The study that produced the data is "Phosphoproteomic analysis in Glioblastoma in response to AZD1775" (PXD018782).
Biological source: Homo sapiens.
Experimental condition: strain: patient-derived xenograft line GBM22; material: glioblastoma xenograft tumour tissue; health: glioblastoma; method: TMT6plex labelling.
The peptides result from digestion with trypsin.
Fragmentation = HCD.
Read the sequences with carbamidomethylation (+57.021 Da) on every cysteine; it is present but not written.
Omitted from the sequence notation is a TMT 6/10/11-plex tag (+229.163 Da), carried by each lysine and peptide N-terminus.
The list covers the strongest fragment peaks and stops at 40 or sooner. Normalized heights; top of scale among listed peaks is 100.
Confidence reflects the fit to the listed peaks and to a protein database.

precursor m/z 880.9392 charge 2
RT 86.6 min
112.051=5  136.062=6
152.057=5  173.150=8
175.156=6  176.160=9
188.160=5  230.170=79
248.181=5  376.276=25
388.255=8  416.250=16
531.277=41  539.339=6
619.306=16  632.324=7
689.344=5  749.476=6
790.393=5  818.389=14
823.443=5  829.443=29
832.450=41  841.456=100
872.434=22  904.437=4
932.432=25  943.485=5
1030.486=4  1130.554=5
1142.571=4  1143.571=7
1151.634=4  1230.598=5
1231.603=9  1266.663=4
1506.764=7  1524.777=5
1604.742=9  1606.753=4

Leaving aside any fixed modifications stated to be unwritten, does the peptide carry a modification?
Yep: phosphorylation on Y9.

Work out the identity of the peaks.
230.170  whole tag
531.277  b2
829.443  y4
932.432  b6
376.276  y1
416.250  b1
619.306  y2
818.389  b5
388.255  a1
632.324  b3
943.485  y5
790.393  a5
689.344  b4
1230.598  y8
904.437  a6
1142.571  b8

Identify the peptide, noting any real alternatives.
1) WDTGENPIY[+79.9663]K: 0.99

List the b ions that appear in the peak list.
b1, b2, b3, b4, b5, b6 and b8.

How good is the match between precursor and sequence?
m/z (calc) = 880.9367; error = +2.9 ppm.

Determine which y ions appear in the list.
y1, y2, y4, y5 and y8.

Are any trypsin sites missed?
The peptide contains none.